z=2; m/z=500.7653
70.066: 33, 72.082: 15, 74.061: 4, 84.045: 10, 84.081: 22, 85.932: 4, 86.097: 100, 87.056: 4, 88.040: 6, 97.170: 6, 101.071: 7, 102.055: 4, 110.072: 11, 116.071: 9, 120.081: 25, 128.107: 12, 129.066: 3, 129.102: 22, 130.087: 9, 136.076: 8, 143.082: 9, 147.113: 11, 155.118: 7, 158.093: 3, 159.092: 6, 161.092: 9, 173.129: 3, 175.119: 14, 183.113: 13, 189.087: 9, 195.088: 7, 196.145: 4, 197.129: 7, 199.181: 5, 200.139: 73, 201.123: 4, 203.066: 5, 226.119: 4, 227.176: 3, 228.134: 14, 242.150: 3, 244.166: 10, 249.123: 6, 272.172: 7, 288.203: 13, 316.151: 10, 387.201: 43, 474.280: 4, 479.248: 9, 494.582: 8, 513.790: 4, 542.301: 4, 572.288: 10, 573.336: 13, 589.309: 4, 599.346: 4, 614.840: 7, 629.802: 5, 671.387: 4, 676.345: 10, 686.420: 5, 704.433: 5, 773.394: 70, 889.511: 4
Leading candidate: NLPSDLWR (98%)
Modifications: none
Calculated monoisotopic mass: 999.5138 Da
Share of listed intensity explained: 52%
Bonds covered: 5 of 7
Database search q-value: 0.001
From protein: Insulin-degrading enzyme (Ide, P22817)
Neutral mass: 999.516 Da
Order not fixed by the main ion series: N1-L2, L6-W7
Marked peaks: 70.066 imm. P; 86.097 imm. L/I; 87.056 a1; 88.040 imm. D; 158.093 y1-NH3; 159.092 imm. W; 175.119 y1; 200.139 a2; 203.066 int(SD); 228.134 b2; 316.151 int(SDL); 387.201 y6^2; 474.280 y3; 572.288 y4-NH3; 589.309 y4; 676.345 y5; 773.394 y6

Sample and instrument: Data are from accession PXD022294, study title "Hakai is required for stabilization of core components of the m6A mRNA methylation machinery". Sample organism: Drosophila melanogaster. Sample conditions: strain: S2R+; material: cells; genotype: control knockdown (lacZ dsRNA). Enzyme: trypsin. These are HCD spectra acquired on Q Exactive Plus.